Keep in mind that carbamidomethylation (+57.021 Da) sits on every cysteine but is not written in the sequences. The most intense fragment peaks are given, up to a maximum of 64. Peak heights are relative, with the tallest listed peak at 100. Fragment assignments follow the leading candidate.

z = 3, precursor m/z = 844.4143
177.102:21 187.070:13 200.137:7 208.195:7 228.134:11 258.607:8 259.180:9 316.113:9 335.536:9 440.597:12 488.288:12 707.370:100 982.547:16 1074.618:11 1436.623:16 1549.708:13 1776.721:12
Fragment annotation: 707.370 y7; 1436.623 b13; 982.547 y9; 1549.708 b14; 187.070 b2; 488.288 internal FNLI; 228.134 internal NL; 316.113 b3
Shortlist:
1. DAEGMSDREAFNLIFKPGFSTAK	60%

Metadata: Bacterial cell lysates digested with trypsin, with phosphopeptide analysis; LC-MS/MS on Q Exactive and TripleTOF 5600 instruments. Proteolytic enzyme: trypsin.